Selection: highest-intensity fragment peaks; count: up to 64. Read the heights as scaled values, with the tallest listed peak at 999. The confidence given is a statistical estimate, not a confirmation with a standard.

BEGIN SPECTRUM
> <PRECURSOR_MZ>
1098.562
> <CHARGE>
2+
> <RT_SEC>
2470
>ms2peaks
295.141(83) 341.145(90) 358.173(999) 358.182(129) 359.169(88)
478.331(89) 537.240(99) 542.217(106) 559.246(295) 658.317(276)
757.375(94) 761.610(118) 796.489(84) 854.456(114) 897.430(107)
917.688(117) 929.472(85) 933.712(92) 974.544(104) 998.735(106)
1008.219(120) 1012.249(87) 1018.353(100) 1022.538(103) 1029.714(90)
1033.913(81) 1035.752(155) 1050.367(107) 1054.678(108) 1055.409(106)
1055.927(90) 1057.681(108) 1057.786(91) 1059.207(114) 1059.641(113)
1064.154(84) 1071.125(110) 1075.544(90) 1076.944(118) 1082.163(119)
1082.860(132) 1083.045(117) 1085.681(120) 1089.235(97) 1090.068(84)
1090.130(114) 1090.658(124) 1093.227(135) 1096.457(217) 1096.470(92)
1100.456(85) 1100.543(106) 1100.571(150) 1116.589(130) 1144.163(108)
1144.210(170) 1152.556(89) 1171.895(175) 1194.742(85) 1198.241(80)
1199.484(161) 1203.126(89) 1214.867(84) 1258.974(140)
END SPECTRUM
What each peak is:
| m/z | ion |
|---|---|
| 341.145 | y(3)-NH3 |
| 358.173 | y(3) |
| 542.217 | y(5)-NH3 |
| 559.246 | y(5) |
| 658.317 | y(6) |
| 757.375 | y(7) |
| 929.472 | y(9) |
Proposed sequence: IAALLSPYSYSTTAVVSNPQN 90%
PTMs: none | Molecular formula: C98H154N24O33 | Calculated mass: 2195.1110 Da | Bond coverage: 5 of 20 | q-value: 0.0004 | Taxon: Mus musculus

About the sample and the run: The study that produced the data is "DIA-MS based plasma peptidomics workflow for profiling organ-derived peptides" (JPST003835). Organism: Mus musculus. Sample details: material: liver; extract: endogenous peptide extract. No protease digestion was performed before the peptides were measured. The experiment used timsTOF HT as its mass spectrometer.